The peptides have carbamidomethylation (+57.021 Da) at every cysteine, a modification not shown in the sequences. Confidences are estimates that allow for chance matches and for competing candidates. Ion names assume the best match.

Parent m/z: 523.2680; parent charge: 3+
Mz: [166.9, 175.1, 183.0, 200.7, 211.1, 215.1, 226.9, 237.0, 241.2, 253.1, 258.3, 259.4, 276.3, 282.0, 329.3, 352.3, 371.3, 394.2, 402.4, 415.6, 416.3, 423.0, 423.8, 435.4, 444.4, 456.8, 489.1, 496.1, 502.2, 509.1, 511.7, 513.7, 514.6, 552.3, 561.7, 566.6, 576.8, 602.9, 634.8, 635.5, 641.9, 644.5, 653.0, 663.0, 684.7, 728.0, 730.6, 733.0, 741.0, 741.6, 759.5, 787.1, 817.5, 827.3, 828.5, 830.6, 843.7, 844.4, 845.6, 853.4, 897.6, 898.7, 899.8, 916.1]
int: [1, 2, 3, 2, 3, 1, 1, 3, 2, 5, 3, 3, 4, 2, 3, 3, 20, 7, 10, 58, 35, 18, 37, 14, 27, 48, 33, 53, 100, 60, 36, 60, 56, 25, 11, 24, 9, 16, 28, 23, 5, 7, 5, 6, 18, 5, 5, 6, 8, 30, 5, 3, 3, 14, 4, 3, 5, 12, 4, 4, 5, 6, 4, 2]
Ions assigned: y_1 = 175.1, y_3 = 329.3, y_4 = 416.3, y_6 = 644.5, y_7 = 741.6, y_7 2+ = 371.3, y_8 2+ = 435.4, y_9 2+ = 509.1, y_10 2+ = 566.6, y_11 2+ = 634.8, y_11 3+ = 423.8, y_12 2+ = 684.7, y_12 3+ = 456.8, y_13 2+ = 728.0, b_5 = 552.3, b_7 = 827.3, b_10 2+ = 576.8, b_2-H2O = 183.0, b_7 M+1 = 828.5
ID: LSVHDM[+15.9949]KPLDSPGR [99%]
Molecular formula: C66H110N20O22S | Theoretical neutral mass: 1566.7824 Da | Precursor error: -0.2 ppm | Explained intensity: 38% | Backbone bonds with an ion: 11 of 13 | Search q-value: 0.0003 | Neutral mass: 1566.782 Da

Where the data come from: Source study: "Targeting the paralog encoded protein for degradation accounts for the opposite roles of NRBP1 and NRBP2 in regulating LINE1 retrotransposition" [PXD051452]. The sample was prepared from Homo sapiens. Sample conditions: strain: MCF-7; material: cells; extract: immunoprecipitate, in-gel trypsin digest. Proteins were cut into peptides with trypsin. MS2 resolution: low (0.5 m/z tolerance).